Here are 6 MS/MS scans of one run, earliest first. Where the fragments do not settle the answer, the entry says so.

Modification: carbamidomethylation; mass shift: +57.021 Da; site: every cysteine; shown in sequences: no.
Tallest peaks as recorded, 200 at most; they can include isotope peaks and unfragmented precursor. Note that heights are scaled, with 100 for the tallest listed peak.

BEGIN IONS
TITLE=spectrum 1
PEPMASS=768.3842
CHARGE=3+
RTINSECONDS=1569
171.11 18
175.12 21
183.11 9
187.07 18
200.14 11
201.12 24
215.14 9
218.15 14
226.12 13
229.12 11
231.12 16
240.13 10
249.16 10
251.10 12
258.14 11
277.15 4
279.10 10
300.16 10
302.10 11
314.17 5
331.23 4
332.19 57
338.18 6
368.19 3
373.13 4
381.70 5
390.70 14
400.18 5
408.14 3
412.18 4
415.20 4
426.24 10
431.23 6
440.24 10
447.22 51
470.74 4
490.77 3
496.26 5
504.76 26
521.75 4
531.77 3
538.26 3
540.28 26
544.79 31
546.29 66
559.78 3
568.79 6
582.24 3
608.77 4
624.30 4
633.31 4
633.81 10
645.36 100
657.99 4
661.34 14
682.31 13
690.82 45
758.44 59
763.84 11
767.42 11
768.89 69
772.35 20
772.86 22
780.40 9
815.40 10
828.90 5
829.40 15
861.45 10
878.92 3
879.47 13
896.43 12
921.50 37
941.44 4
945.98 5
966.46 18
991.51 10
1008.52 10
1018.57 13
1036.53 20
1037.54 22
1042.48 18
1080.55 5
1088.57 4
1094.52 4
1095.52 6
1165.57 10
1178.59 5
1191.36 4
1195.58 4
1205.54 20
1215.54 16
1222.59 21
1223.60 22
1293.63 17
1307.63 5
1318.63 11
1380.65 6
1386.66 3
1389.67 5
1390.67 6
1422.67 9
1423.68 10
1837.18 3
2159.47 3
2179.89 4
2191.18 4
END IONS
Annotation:
m/z 332.19: y3 +GQK
m/z 447.22: y4 +D
m/z 546.29: y5 +V
m/z 645.36: y6 +V
m/z 758.44: y7 +I
m/z 921.50: y8 +Y
m/z 1036.53: y9 +D
m/z 1165.57: y10 +E
m/z 1222.59: y11 +G
m/z 1293.63: y12 +A
m/z 1422.67: y13 +E
m/z 1094.52: y20++
m/z 171.11: b2 +IG
m/z 300.16: b3 +E
m/z 780.40: b7
m/z 390.70: b7++
m/z 879.47: b8 +V
m/z 440.24: b8++
m/z 1008.52: b9 +E
m/z 504.76: b9++
m/z 540.28: b10++ +A
m/z 568.79: b11++ +G
m/z 633.31: b12++ +E
m/z 1380.65: b13 +D
m/z 690.82: b13++
m/z 772.35: b14++ +Y
m/z 828.90: b15++ +I
m/z 258.14: y2-NH3
m/z 661.34: b6-H2O
m/z 381.70: b7-H2O++
m/z 861.45: b8-H2O
m/z 431.23: b8-H2O++
m/z 559.78: b11-H2O++
m/z 624.30: b12-H2O++
m/z 682.31: b13-NH3++
m/z 763.84: b14-NH3++
m/z 183.11: int. TV-H2O
m/z 187.07: int. GE
m/z 201.12: int. TV
m/z 229.12: int. VE
m/z 249.16: int. YI-CO
m/z 251.10: int. DY-CO
m/z 277.15: int. YI
m/z 279.10: int. DY
m/z 302.10: int. GED
m/z 314.17: int. VVD
m/z 338.18: int. HTV
m/z 373.13: int. AGED
m/z 400.18: int. VDGQ
m/z 408.14: int. EDY
m/z 633.81: b12++ 13C
m/z 772.86: b14++ 13C
m/z 829.40: b15++ 13C
m/z 1037.54: y9 13C
m/z 1223.60: y11 13C
m/z 1423.68: y13 13C
Candidate sequences:
  IGENKHTVEAGEDYIVVDGQK as its M+2 isotope [very high]
Elemental formula: C99H157N27O36
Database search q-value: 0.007
Order taken from the database: N4-T7, G19-K21

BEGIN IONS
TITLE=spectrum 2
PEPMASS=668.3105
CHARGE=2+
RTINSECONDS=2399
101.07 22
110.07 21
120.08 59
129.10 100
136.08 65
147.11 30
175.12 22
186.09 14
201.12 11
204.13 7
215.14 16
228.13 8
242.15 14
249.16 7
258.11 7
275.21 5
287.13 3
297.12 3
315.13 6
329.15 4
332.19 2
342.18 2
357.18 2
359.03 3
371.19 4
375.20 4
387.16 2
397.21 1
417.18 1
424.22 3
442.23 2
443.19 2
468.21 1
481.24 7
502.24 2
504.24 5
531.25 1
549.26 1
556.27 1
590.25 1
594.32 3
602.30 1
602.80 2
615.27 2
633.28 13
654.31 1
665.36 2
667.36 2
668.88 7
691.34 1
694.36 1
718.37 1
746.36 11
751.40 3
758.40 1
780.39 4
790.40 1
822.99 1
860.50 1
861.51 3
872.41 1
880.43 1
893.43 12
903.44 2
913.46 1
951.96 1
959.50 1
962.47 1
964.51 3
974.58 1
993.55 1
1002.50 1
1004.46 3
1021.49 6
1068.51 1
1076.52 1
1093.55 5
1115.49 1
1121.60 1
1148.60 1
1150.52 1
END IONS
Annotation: nothing assigned
Candidate sequences: no reliable match

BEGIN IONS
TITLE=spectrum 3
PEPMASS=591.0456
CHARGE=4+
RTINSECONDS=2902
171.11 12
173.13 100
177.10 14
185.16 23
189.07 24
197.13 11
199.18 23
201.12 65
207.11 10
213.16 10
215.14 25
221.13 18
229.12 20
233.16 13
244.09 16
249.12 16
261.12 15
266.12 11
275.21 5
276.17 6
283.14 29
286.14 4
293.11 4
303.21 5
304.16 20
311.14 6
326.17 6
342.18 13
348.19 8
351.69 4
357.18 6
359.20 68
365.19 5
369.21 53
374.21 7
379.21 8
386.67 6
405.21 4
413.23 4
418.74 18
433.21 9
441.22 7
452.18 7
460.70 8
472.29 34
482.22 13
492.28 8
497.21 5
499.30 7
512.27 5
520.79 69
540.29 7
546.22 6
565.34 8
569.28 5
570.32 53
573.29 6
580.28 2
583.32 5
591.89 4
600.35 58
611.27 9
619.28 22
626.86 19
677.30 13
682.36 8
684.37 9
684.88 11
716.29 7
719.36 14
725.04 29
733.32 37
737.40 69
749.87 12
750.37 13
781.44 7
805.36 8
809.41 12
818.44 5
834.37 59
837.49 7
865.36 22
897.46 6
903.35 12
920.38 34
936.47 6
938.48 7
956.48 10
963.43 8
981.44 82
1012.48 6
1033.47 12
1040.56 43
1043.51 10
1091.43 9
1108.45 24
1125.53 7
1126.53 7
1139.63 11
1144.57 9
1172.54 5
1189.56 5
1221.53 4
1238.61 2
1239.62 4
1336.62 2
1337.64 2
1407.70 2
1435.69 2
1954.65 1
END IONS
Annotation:
m/z 359.20: y3 +PSR
m/z 472.29: y4 +I
m/z 600.35: y5 +Q
m/z 737.40: y6 +H
m/z 369.21: y6++
m/z 418.74: y7++ +V
m/z 492.28: y8++ +F
m/z 1040.56: y9 +G
m/z 520.79: y9++
m/z 1139.63: y10 +V
m/z 570.32: y10++
m/z 626.86: y11++ +L
m/z 684.37: y12++ +D
m/z 189.07: b2 +GM
m/z 865.36: b8
m/z 497.21: b9++ +Q
m/z 1108.45: b10 +D
m/z 1221.53: b11 +L
m/z 611.27: b11++
m/z 342.18: y3-NH3
m/z 583.32: y5-NH3
m/z 512.27: y9-NH3++
m/z 266.12: b5-H2O++
m/z 1091.43: b10-NH3
m/z 546.22: b10-NH3++
m/z 304.16: int. VGF
m/z 357.18: int. QDL
m/z 365.19: int. VHQ
m/z 379.21: int. HQI
m/z 441.22: int. GFVH
m/z 684.88: y12++ 13C
Candidate sequences:
  GMGFRDSNQDLVGFVHQIPSR as its M+1 isotope [very high]
Elemental formula: C102H158N32O31S
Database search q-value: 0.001
Order taken from the database: G1-M2, G3-N8, P19-R21

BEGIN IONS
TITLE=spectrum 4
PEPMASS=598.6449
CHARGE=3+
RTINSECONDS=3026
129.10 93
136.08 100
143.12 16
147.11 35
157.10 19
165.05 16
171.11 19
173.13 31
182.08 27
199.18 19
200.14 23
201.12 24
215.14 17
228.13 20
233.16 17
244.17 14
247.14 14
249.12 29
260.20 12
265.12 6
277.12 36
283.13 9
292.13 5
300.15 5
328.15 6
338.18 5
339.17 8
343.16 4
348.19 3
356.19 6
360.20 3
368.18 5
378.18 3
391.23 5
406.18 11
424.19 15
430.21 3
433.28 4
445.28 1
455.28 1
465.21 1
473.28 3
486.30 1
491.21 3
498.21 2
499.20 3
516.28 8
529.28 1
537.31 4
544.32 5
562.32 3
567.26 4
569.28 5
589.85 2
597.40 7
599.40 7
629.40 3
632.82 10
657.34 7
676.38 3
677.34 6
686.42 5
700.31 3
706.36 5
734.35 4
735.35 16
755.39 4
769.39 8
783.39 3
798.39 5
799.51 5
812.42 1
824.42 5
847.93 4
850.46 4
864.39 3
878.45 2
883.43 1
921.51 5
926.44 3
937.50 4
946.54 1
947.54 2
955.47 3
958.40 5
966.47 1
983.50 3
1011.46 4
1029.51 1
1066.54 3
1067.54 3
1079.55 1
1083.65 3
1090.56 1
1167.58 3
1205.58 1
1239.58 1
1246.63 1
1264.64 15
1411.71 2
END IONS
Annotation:
m/z 147.11: y1 +K
m/z 433.28: y4 +TGK
m/z 562.32: y5 +E
m/z 677.34: y6 +D
m/z 824.42: y7 +F
m/z 937.50: y8 +L
m/z 1066.54: y9 +E
m/z 1167.58: y10 +T
m/z 1264.64: y11 +P
m/z 632.82: y11++
m/z 1411.71: y12 +F
m/z 706.36: y12++
m/z 783.39: y14++ +GP
m/z 157.10: b2 +VG
m/z 228.13: b3 +A
m/z 529.28: b6 +GPF
m/z 1246.63: y11-H2O
m/z 129.10: a2
m/z 200.14: a3
m/z 328.15: int. PTE
m/z 1067.54: y9 13C
Candidate sequences:
  VGAGPFPTELFDETGKK as its M+1 isotope [very high]
Elemental formula: C82H125N19O26
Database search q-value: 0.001
Order taken from the database: V1-G2, G4-P5, T14-K16

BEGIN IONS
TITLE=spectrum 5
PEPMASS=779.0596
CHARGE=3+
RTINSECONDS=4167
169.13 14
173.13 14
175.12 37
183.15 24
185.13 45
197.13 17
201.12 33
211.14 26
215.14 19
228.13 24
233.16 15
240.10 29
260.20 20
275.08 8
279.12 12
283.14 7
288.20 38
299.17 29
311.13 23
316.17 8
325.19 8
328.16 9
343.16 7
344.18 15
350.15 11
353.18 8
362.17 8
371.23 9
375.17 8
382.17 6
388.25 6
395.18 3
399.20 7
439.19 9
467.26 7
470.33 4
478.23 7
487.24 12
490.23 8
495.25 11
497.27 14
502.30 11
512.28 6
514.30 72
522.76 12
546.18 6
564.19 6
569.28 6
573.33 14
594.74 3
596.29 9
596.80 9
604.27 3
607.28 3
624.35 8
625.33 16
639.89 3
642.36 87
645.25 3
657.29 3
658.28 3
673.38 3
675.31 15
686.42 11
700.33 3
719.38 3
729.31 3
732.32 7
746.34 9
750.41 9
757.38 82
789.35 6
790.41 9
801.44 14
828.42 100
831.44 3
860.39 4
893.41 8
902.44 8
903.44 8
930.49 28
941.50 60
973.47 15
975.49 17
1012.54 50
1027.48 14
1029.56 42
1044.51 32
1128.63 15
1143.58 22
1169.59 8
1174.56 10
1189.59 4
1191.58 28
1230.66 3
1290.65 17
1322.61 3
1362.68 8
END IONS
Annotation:
m/z 175.12: y1 +R
m/z 288.20: y2 +I
m/z 514.30: y4 +PE
m/z 642.36: y5 +Q
m/z 757.38: y6 +D
m/z 828.42: y7 +A
m/z 941.50: y8 +L
m/z 1012.54: y9 +A
m/z 1143.58: y10 +M
m/z 1290.65: y11 +F
m/z 185.13: b2 +AL
m/z 299.17: b3 +N
m/z 902.44: b8
m/z 973.47: b9 +A
m/z 1044.51: b10 +A
m/z 1191.58: b11 +F
m/z 1322.61: b12 +M
m/z 497.27: y4-NH3
m/z 624.35: y5-H2O
m/z 625.33: y5-NH3
m/z 1027.48: b10-NH3
m/z 1174.56: b11-NH3
m/z 228.13: int. LN
m/z 279.12: int. FM
m/z 316.17: int. MAL
m/z 325.19: int. LNP
m/z 350.15: int. AFM
m/z 362.17: int. PYT
m/z 375.17: int. NPY
m/z 490.23: int. PYTQ
m/z 604.27: int. PYTQN
m/z 675.31: int. PYTQNA
m/z 903.44: b8 13C
Candidate sequences:
  ALNPYTQNAAFMALADQPEIR as its M+1 isotope [very high]
Elemental formula: C103H160N28O32S
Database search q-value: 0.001
Order taken from the database: A1-L2, P4-N8, P18-E19

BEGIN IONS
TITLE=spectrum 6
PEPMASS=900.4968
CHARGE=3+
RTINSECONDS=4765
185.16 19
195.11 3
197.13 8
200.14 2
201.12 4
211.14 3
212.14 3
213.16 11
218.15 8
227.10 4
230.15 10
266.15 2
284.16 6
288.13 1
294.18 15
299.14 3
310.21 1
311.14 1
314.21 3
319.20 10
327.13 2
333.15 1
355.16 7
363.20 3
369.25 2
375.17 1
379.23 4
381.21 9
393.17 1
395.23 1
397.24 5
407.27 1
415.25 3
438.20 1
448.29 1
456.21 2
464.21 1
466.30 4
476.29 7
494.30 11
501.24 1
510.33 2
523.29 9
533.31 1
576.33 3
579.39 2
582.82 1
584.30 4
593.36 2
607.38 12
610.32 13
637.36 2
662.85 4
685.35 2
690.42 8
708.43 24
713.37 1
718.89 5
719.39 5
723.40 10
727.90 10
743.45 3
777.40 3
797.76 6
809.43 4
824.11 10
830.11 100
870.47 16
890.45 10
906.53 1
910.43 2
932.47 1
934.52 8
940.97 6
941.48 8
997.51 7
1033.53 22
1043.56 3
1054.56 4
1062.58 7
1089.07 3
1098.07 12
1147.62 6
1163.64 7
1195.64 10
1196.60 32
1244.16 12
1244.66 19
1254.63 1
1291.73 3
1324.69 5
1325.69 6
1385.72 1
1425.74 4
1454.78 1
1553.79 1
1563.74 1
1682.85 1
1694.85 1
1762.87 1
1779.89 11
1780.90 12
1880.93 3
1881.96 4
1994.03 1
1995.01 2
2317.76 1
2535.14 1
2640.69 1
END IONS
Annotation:
m/z 218.15: y2 +AK
m/z 319.20: y3 +T
m/z 523.29: y5 +GF
m/z 610.32: y6 +S
m/z 723.40: y7 +L
m/z 870.47: y8 +F
m/z 1033.53: y9 +Y
m/z 1196.60: y10 +Y
m/z 1324.69: y11 +K
m/z 662.85: y11++
m/z 1425.74: y12 +T
m/z 713.37: y12++
m/z 1553.79: y13 +Q
m/z 777.40: y13++
m/z 1682.85: y14 +E
m/z 1779.89: y15 +P
m/z 890.45: y15++
m/z 1880.93: y16 +T
m/z 940.97: y16++
m/z 1994.03: y17 +L
m/z 997.51: y17++
m/z 1195.64: y21++
m/z 1244.16: y22++ +P
m/z 213.16: b2 +VL
m/z 310.21: b3 +P
m/z 407.27: b4 +P
m/z 593.36: b6 +VS
m/z 200.14: y2-H2O
m/z 201.12: y2-NH3
m/z 1762.87: y15-NH3
m/z 932.47: y16-NH3++
m/z 185.16: a2
m/z 266.15: int. PVS-H2O
m/z 284.16: int. PVS
m/z 294.18: int. PPV
m/z 314.21: int. SIL
m/z 355.16: int. PEQ
m/z 381.21: int. PPVS
m/z 393.17: int. SGFT
m/z 397.24: int. PVSI
m/z 415.25: int. SILT
m/z 456.21: int. TPEQ
m/z 494.30: int. PPVSI
m/z 510.33: int. PVSIL
m/z 584.30: int. PEQTK
m/z 607.38: int. PPVSIL
m/z 941.48: y16++ 13C
m/z 1244.66: y22++ 13C
m/z 1325.69: y11 13C
m/z 1780.90: y15 13C
Candidate sequences:
  VLPPVSILTPEQTKYYFLSGFTAK [very high]
Elemental formula: C130H199N27O35
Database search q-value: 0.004
Order taken from the database: V1-L2, V5-S6, G20-F21, A23-K24

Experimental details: Cleavage enzyme: trypsin. Tandem mass spectra were obtained on Q Exactive HF.